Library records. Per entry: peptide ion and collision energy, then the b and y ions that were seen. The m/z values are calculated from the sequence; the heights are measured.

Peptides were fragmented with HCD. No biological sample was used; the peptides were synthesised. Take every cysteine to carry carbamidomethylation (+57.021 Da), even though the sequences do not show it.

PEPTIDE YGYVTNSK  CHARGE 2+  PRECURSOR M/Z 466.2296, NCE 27
mz 147.113 intens 5 [y1]
mz 221.092 intens 41 [b2]
mz 234.145 intens 12 [y2]
mz 348.188 intens 10 [y3]
mz 356.187 intens 8 [y6++]
mz 384.155 intens 17 [b3]
mz 449.235 intens 54 [y4]
mz 548.304 intens 59 [y5]
mz 711.367 intens 56 [y6]
mz 768.389 intens 100 [y7]

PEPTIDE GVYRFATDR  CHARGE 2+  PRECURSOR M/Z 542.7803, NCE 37
mz 157.097 intens 9 [b2]
mz 175.119 intens 100 [y1]
mz 290.146 intens 4 [y2]
mz 320.160 intens 4 [b3]
mz 383.204 intens 3 [y6++]
mz 391.194 intens 7 [y3]
mz 462.231 intens 20 [y4]
mz 464.735 intens 7 [y7++]
mz 476.262 intens 14 [b4]
mz 609.299 intens 42 [y5]
mz 623.330 intens 3 [b5]
mz 694.367 intens 9 [b6]
mz 795.415 intens 6 [b7]
mz 910.442 intens 53 [b8]
mz 928.464 intens 15 [y7]

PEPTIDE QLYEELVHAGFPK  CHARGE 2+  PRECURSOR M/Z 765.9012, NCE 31
mz 147.113 intens 18 [y1]
mz 242.150 intens 50 [b2]
mz 244.166 intens 100 [y2]
mz 391.234 intens 5 [y3]
mz 405.213 intens 23 [b3]
mz 434.756 intens 4 [y8++]
mz 448.255 intens 25 [y4]
mz 499.277 intens 3 [y9++]
mz 519.293 intens 44 [y5]
mz 563.798 intens 5 [y10++]
mz 645.330 intens 28 [y11++]
mz 656.352 intens 82 [y6]
mz 663.298 intens 4 [b5]
mz 755.420 intens 52 [y7]
mz 776.383 intens 4 [b6]
mz 868.504 intens 49 [y8]
mz 997.547 intens 50 [y9]
mz 1126.589 intens 50 [y10]
mz 1140.568 intens 3 [b10]
mz 1287.637 intens 9 [b11]
mz 1289.652 intens 95 [y11]

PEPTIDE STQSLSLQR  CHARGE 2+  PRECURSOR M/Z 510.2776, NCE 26
mz 175.119 intens 8 [y1]
mz 189.087 intens 24 [b2]
mz 303.178 intens 13 [y2]
mz 308.692 intens 2 [y5++]
mz 317.146 intens 6 [b3]
mz 404.178 intens 11 [b4]
mz 416.238 intens 29 [y7++]
mz 466.762 intens 6 [y8++]
mz 503.294 intens 73 [y4]
mz 517.262 intens 4 [b5]
mz 604.294 intens 1 [b6]
mz 616.378 intens 34 [y5]
mz 703.410 intens 100 [y6]
mz 831.468 intens 52 [y7]

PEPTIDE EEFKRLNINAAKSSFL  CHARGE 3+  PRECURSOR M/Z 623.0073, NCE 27
mz 132.102 intens 60 [y1]
mz 259.092 intens 60 [b2]
mz 279.170 intens 60 [y2]
mz 515.788 intens 20 [b8++]
mz 572.809 intens 20 [b9++]
mz 608.328 intens 40 [b10++]
mz 643.846 intens 40 [b11++]
mz 652.366 intens 80 [y6]
mz 667.383 intens 40 [y12++]
mz 707.894 intens 40 [b12++]
mz 723.404 intens 60 [y7]
mz 731.430 intens 40 [y13++]
mz 751.410 intens 20 [b13++]
mz 794.926 intens 20 [b14++]
mz 804.965 intens 100 [y14++]
mz 837.446 intens 60 [y8]
mz 868.460 intens 20 [b15++]

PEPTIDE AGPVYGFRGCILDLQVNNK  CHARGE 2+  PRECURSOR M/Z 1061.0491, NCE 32
mz 147.113 intens 10 [y1]
mz 226.119 intens 24 [b3]
mz 261.156 intens 27 [y2]
mz 325.187 intens 12 [b4]
mz 375.199 intens 47 [y3]
mz 474.267 intens 25 [y4]
mz 488.250 intens 9 [b5]
mz 533.250 intens 4 [b10++]
mz 589.792 intens 7 [b11++]
mz 602.326 intens 7 [y5]
mz 692.340 intens 4 [b7]
mz 703.848 intens 24 [b13++]
mz 715.410 intens 19 [y6]
mz 760.390 intens 9 [b14++]
mz 824.419 intens 5 [b15++]
mz 830.437 intens 5 [y7]
mz 848.441 intens 8 [b8]
mz 905.463 intens 5 [b9]
mz 943.521 intens 3 [y8]
mz 1065.493 intens 6 [b10]
mz 1178.578 intens 11 [b11]
mz 1291.662 intens 18 [b12]
mz 1406.688 intens 100 [b13]
mz 1519.773 intens 25 [b14]
mz 1633.848 intens 4 [y14]
mz 1647.831 intens 28 [b15]
mz 1746.900 intens 11 [b16]
mz 1796.911 intens 4 [y15]
mz 1860.943 intens 5 [b17]

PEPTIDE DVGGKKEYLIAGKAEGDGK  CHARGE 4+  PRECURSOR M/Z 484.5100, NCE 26
mz 147.113 intens 1 [y1]
mz 204.134 intens 17 [y2]
mz 215.103 intens 12 [b2]
mz 288.635 intens 1 [y6++]
mz 376.183 intens 3 [y4]
mz 381.193 intens 3 [y8++]
mz 416.712 intens 16 [y9++]
mz 473.254 intens 19 [y10++]
mz 495.766 intens 1 [b9++]
mz 505.225 intens 3 [y5]
mz 529.796 intens 5 [y11++]
mz 536.298 intens 1 [y15+++]
mz 539.626 intens 1 [b16+++]
mz 552.308 intens 1 [b10++]
mz 555.305 intens 3 [y16+++]
mz 574.312 intens 100 [y17+++]
mz 576.262 intens 5 [y6]
mz 577.969 intens 10 [b17+++]
mz 607.335 intens 1 [y18+++]
mz 611.327 intens 3 [y12++]
mz 675.849 intens 2 [y13++]
mz 680.385 intens 1 [b13++]
mz 739.896 intens 2 [y14++]
mz 761.379 intens 3 [y8]
mz 832.416 intens 3 [y9]

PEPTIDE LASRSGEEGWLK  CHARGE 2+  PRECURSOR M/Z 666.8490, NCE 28
mz 147.113 intens 63 [y1]
mz 185.128 intens 7 [b2]
mz 260.197 intens 57 [y2]
mz 428.262 intens 5 [b4]
mz 444.215 intens 3 [b9++]
mz 446.276 intens 5 [y3]
mz 503.298 intens 21 [y4]
mz 515.294 intens 2 [b5]
mz 537.254 intens 20 [b10++]
mz 574.788 intens 7 [y10++]
mz 593.796 intens 10 [b11++]
mz 610.307 intens 7 [y11++]
mz 632.340 intens 13 [y5]
mz 701.358 intens 21 [b7]
mz 818.404 intens 2 [y7]
mz 830.400 intens 28 [b8]
mz 887.422 intens 56 [b9]
mz 905.436 intens 9 [y8]
mz 1073.501 intens 100 [b10]
mz 1148.569 intens 3 [y10]
mz 1186.585 intens 74 [b11]

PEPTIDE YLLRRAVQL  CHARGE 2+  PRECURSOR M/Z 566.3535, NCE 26
mz 132.102 intens 8 [y1]
mz 260.160 intens 48 [y2]
mz 277.155 intens 36 [b2]
mz 387.243 intens 28 [b6++]
mz 436.777 intens 36 [b7++]
mz 484.822 intens 12 [y8++]
mz 500.806 intens 100 [b8++]
mz 546.340 intens 24 [b4]
mz 586.367 intens 40 [y5]

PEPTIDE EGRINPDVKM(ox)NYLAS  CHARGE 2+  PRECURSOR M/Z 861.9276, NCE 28
mz 343.172 intens 11 [b3]
mz 456.257 intens 15 [b4]
mz 570.299 intens 85 [b5]
mz 578.793 intens 4 [b10++]
mz 635.814 intens 19 [b11++]
mz 667.352 intens 7 [b6]
mz 717.346 intens 30 [b12++]
mz 768.896 intens 7 [y13++]
mz 773.888 intens 41 [b13++]
mz 782.379 intens 89 [b7]
mz 797.406 intens 11 [y14++]
mz 809.406 intens 56 [b14++]
mz 842.408 intens 15 [y7]
mz 881.448 intens 100 [b8]
mz 941.476 intens 19 [y8]
mz 1009.543 intens 33 [b9]
mz 1153.556 intens 7 [y10]
mz 1156.578 intens 7 [b10]
mz 1270.621 intens 4 [b11]

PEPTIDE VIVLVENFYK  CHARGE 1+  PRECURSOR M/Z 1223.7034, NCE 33
mz 213.160 intens 59 [b2]
mz 310.176 intens 15 [y2]
mz 312.228 intens 100 [b3]
mz 425.312 intens 48 [b4]
mz 457.245 intens 13 [y3]
mz 524.381 intens 15 [b5]
mz 571.287 intens 24 [y4]
mz 653.423 intens 6 [b6]
mz 700.330 intens 24 [y5]
mz 799.398 intens 13 [y6]
mz 912.483 intens 11 [y7]
mz 914.535 intens 16 [b8]

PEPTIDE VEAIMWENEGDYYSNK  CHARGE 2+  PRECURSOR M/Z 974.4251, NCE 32
mz 147.113 intens 5 [y1]
mz 229.118 intens 66 [b2]
mz 261.156 intens 8 [y2]
mz 300.155 intens 100 [b3]
mz 348.188 intens 22 [y3]
mz 413.239 intens 17 [b4]
mz 511.251 intens 18 [y4]
mz 544.280 intens 3 [b5]
mz 674.314 intens 18 [y5]
mz 730.359 intens 3 [b6]
mz 789.341 intens 3 [y6]
mz 846.363 intens 17 [y7]
mz 859.402 intens 2 [b7]
mz 975.405 intens 8 [y8]
mz 1089.448 intens 19 [y9]
mz 1218.491 intens 21 [y10]
mz 1404.570 intens 25 [y11]
mz 1535.611 intens 17 [y12]
mz 1648.695 intens 2 [y13]

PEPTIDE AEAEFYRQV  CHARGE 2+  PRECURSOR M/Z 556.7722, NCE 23
mz 118.086 intens 2 [y1]
mz 201.087 intens 93 [b2]
mz 246.145 intens 4 [y2]
mz 272.124 intens 30 [b3]
mz 356.692 intens 4 [y5++]
mz 401.167 intens 20 [b4]
mz 402.246 intens 18 [y3]
mz 421.214 intens 1 [y6++]
mz 434.203 intens 2 [b7++]
mz 456.732 intens 13 [y7++]
mz 498.233 intens 10 [b8++]
mz 521.254 intens 4 [y8++]
mz 565.309 intens 47 [y4]
mz 711.298 intens 3 [b6]
mz 712.378 intens 70 [y5]
mz 841.420 intens 42 [y6]
mz 867.400 intens 9 [b7]
mz 912.457 intens 100 [y7]
mz 995.458 intens 6 [b8]
mz 1041.500 intens 2 [y8]